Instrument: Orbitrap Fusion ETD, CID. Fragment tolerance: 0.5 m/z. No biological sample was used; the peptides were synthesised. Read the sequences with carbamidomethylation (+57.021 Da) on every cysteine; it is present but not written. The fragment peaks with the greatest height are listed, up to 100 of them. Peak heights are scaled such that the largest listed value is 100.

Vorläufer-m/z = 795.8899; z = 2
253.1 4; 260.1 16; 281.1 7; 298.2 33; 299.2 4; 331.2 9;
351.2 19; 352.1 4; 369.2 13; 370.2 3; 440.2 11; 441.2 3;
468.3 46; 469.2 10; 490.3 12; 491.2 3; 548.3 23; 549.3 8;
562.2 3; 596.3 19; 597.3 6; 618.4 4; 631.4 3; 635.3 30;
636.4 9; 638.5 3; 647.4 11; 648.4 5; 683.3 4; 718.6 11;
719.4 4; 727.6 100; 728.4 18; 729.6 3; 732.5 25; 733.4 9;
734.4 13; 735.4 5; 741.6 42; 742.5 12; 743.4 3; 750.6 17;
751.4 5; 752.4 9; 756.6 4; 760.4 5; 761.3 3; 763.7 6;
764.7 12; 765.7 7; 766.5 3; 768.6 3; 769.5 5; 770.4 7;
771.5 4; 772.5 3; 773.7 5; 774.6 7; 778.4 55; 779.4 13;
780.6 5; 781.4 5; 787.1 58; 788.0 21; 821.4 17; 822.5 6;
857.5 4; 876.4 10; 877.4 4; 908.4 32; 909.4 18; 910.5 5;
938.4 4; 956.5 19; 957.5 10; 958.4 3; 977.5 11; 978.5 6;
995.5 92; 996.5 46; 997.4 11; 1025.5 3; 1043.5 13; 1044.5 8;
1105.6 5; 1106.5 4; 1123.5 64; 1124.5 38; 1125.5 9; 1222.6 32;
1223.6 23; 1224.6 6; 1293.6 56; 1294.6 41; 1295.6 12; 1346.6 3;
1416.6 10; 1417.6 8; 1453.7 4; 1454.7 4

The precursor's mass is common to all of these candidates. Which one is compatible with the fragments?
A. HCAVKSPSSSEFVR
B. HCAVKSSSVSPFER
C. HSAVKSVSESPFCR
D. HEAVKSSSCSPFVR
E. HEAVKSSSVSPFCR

Chosen: B (HCAVKSSSVSPFER).

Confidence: 99%
Matched peaks:
y4 548.3
y5 635.3
y6 734.4
y7 821.4
y8 908.4
y9 995.5
y10 1123.5
y11 1222.6
y12 1293.6
y12(2+) 647.4
y13 1453.7
y13(2+) 727.6
b2 298.2
b3 369.2
b4 468.3
b5 596.3
b6 683.3
b7 770.4
b8 857.5
b9 956.5
b10 1043.5
b13 1416.6
y9-H2O 977.5
y10-H2O 1105.6
b3-H2O 351.2
b7-H2O 752.4
b9-H2O 938.4
b10-H2O 1025.5
a4 440.2
p-H2O(2+) 787.1
b3+i 370.2
b4+i 469.2
y4+i 549.3
b5+i 597.3
y5+i 636.4
y6+i 735.4
b7+i 771.5
y7+i 822.5
y8+i 909.4
b9+i 957.5
y9+i 996.5
b10+i 1044.5
y10+i 1124.5
y11+i 1223.6
y12+i 1294.6
b13+i 1417.6
y13+i 1454.7